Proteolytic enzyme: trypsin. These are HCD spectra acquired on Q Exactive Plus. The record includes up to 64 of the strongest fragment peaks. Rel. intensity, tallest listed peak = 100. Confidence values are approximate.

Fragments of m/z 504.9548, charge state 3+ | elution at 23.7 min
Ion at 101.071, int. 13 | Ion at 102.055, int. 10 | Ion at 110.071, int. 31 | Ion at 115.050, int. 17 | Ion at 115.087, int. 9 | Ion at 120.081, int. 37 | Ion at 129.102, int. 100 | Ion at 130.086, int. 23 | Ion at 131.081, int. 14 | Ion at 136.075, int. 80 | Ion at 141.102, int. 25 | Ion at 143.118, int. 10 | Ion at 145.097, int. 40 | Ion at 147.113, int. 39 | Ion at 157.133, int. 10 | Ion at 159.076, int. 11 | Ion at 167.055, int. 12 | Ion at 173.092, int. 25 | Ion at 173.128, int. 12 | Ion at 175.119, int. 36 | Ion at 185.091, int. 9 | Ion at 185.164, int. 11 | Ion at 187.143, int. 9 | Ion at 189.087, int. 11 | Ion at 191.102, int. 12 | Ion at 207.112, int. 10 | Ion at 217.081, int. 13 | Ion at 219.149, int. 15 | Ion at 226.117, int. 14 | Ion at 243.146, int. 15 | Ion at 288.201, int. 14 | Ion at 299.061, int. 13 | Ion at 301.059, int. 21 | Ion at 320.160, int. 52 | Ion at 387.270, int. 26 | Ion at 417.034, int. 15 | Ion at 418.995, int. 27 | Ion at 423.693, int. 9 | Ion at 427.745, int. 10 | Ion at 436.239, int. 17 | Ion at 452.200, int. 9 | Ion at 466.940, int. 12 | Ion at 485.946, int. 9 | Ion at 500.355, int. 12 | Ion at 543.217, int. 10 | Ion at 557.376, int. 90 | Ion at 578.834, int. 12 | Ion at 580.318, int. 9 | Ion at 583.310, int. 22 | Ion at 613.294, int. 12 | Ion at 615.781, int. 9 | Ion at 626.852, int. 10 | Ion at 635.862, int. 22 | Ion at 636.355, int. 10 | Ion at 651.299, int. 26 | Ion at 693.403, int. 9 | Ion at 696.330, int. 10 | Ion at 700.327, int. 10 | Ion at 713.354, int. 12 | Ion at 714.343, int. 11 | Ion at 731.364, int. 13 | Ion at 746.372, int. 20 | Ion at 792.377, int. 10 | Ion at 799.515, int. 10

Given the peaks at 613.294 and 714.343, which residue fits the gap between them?
They sit 101.049 apart, and that matches threonine (T) (residue mass 101.048).

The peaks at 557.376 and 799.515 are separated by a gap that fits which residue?
Observed difference: 242.139. Matching residue: lysine (K) with a diglycine remnant of ubiquitin. Residue mass: 242.138.

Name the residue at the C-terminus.
That is arginine (R).

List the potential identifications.
KNPDSATK(gg)GIVLR (confident, 99%)

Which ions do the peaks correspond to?
175.119 y(1)+; 288.201 y(2)+; 387.270 y(3)+; 500.355 y(4)+; 557.376 y(5)+; 799.515 y(6)+; 635.862 y(11)++; 243.146 b(2)+; 613.294 b(6)+; 714.343 b(7)+; 626.852 y(11)-H2O++; 226.117 b(2)-NH3+; 696.330 b(7)-H2O+